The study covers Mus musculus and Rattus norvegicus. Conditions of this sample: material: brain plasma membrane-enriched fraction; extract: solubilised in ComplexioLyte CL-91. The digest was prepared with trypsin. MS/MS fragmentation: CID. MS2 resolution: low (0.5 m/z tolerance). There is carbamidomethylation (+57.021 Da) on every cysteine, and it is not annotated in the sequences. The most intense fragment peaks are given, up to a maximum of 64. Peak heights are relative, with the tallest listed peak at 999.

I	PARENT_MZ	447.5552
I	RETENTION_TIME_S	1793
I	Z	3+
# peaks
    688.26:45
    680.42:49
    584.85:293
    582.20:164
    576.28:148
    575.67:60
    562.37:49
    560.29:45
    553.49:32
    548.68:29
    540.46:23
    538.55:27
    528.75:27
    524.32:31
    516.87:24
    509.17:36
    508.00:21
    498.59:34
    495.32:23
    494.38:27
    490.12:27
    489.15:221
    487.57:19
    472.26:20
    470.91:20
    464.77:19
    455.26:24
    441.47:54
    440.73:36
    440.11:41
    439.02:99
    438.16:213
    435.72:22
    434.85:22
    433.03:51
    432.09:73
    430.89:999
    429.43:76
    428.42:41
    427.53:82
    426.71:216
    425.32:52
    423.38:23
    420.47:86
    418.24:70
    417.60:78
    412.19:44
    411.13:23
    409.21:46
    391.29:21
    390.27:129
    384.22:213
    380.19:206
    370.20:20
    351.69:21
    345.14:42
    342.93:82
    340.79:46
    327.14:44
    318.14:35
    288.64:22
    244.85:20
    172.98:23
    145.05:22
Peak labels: y5 (489.15), y6 (560.29), y7 (688.26), y8^2 (380.19), y9^2 (430.89), y13^2 (584.85), b2 (172.98), b7 (582.20), b10^2 (426.71), a2 (145.05), y5 13C (490.12)
Top hit: TAPGPGTAQAGDAAR [high, 99%]
Formula: C54H89N19O21
Monoisotopic mass: 1339.6480 Da
Mass error: -3.2 ppm
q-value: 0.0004
Order not fixed by the main ion series: T1-A2, P3-G6, G11-R15